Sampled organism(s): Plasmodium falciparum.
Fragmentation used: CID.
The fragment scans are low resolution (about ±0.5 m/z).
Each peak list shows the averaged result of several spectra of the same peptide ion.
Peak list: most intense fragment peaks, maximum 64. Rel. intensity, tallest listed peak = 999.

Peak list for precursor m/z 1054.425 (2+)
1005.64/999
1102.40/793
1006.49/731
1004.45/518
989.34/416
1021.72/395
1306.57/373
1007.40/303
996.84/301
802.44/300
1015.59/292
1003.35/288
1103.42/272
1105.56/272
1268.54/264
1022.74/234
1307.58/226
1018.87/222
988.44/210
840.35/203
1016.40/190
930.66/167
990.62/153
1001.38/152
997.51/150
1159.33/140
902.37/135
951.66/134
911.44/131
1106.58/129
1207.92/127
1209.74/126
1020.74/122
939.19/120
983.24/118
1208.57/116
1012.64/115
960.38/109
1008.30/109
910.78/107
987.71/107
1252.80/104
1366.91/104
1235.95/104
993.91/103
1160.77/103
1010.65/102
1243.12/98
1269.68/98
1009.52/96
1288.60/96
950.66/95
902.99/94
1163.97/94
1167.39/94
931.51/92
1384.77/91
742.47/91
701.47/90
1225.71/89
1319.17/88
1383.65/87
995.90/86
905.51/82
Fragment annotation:
y6 701.47
y7 +T 802.44
y9 +GF 1006.49
y10 +V 1105.56
y11 +Y 1268.54
y12 +D 1383.65
b7 840.35
b8 +Y 1003.35
b9 +V 1102.40
b11 +GF 1306.57
b8-H3PO4 905.51
b9-H3PO4 1004.45
b11-H3PO4 1208.57
b11-H2O 1288.60
y9-H2O or b17^2 988.44
precursor-H3PO4^2 1005.64
y9 M+1 1007.40
b9 M+1 1103.42
y10 M+1 1106.58
y11 M+1 1269.68
b11 M+1 1307.58
y12 M+1 1384.77
Suggested sequence: SHLS(ph)GYDYVGFTNSYFGN (prob. 0.75); alternatively S(ph)HLSGYDYVGFTNSYFGN (prob. 0.20)
Too few site-determining ions to place the modification firmly.